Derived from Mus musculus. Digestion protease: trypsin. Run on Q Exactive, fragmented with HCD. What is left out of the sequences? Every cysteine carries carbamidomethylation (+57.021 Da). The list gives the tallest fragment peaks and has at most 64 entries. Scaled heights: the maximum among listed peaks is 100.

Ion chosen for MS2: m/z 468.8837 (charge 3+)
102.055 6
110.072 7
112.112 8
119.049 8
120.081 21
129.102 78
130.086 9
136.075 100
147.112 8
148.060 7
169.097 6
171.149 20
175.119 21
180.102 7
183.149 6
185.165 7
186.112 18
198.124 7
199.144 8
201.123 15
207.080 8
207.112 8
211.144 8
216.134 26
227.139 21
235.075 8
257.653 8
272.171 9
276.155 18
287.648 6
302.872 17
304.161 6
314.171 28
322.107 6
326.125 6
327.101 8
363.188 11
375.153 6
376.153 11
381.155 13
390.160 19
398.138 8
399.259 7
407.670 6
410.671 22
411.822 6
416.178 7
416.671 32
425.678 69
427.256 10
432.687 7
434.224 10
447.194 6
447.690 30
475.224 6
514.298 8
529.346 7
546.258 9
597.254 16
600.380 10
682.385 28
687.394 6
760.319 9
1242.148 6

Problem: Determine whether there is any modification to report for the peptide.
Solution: Yes, this peptide has oxidation on M5 and dioxidation on M8.

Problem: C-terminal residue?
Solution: Residue: glutamate (E).

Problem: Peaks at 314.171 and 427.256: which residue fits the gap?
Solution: The difference is 113.085, which corresponds to leucine or isoleucine (L/I), residue mass 113.084.

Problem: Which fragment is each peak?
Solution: E immonium = 102.055; Y immonium = 136.075; y1 = 148.060; a2 = 171.149; b2 = 199.144; y2 = 276.155; b3 = 314.171; internal M(+31.99)AS = 322.107; y3 = 363.188; internal DLM(+15.99) = 376.153; internal AYM(+31.99) = 398.138; a4 = 399.259; y7-NH3²⁺ = 407.670; y7²⁺ = 416.178; b4 = 427.256; y4 = 434.224; internal DLM(+15.99)A = 447.194; internal VDLM(+15.99) = 475.224; y5 = 597.254; y6 = 760.319

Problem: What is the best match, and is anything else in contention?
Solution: VVDLM(+15.99)AYM(+31.99)ASKE (90%)

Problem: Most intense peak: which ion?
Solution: The identity of the m/z 136.075 peak is Y immonium: the immonium ion of tyrosine.

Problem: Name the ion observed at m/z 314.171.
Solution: The peak at m/z 314.171 is b3: the first 3 residues (VVD), charge 1+.